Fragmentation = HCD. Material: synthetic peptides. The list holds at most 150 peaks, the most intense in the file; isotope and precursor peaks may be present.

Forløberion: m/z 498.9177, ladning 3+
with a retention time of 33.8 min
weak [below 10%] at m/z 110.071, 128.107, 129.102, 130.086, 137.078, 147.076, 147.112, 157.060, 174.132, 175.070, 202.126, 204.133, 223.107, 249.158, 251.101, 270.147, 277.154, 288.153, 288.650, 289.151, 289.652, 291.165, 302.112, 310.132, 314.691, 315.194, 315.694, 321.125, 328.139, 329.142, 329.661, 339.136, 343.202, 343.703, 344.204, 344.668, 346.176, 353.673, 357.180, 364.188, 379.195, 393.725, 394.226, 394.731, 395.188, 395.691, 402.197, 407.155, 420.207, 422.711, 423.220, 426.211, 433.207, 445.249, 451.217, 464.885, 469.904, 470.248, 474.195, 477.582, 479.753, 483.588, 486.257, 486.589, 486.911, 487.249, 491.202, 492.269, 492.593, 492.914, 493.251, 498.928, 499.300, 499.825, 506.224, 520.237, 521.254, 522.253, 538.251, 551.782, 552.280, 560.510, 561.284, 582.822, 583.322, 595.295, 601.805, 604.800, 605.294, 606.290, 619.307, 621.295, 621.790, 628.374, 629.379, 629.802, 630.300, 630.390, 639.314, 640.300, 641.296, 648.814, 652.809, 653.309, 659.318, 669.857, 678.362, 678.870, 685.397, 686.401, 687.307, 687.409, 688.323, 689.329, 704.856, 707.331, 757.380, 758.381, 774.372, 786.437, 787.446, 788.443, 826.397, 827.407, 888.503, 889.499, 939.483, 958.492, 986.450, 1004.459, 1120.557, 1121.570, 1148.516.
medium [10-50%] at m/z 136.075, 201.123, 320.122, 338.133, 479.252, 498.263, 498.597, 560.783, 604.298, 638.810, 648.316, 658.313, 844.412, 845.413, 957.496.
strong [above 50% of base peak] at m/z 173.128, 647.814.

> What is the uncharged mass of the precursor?
Taking the proton mass 1.00728 off the m/z and then multiplying by 3 gives 1493.731 Da.

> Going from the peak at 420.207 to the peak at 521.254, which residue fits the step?
A difference of 101.047 is observed; it matches threonine (T), residue mass 101.048.

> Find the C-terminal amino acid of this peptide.
Lysine, symbol K.

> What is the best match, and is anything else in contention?
  SLSSYISVHTESGK (0.99)

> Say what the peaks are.
110.071 H immonium, 129.102 y1-18, 130.086 y1-17, 136.075 Y immonium, 137.078 Y immonium M+1, 147.076 int(SS-28), 147.112 y1, 157.060 int(SS-18), 173.128 a2, 174.132 a2 M+1, 175.070 int(SS), 201.123 b2, 202.126 b2 M+1, 204.133 y2, 223.107 int(SY-28), 249.158 int(YI-28), 251.101 int(SY), 270.147 b3-18, 277.154 int(YI), 288.153 b3, 291.165 y3, 320.122 int(SSY-18), 321.125 int(SSY-18) M+1, 329.661 y6^2, 338.133 int(SSY), 339.136 int(SSY) M+1, 346.176 int(SYI-18), 357.180 b4-18, 364.188 int(SYI), 379.195 y7^2, 402.197 y4-18, 420.207 y4, 422.711 y8^2, 451.217 int(LSSY), 469.904 y13^3, 470.248 y9-18^2, 479.252 y9^2, 479.753 y9^2 M+1, 492.914 precursor-18^3, 493.251 precursor-18^3 M+1, 520.237 b5-18, 521.254 y5, 522.253 y5 M+1, 538.251 b5, 551.782 y10-18^2, 552.280 y10-18^2 M+1, 560.783 y10^2, 561.284 y10^2 M+1, 595.295 y11-18^2, 604.298 y11^2, 604.800 y11^2 M+1, 638.810 y12-18^2, 639.314 y12-18^2 M+1, 640.300 y6-18, 647.814 y12^2, 648.316 y12^2 M+1, 648.814 y12^2 M+2, 658.313 y6, 659.318 y6 M+1, 757.380 y7, 758.381 y7 M+1, 826.397 y8-18, 827.407 y8-18 M+1, 844.412 y8, 845.413 y8 M+1, 939.483 y9-18, 957.496 y9, 958.492 y9 M+1, 1120.557 y10, 1121.570 y10 M+1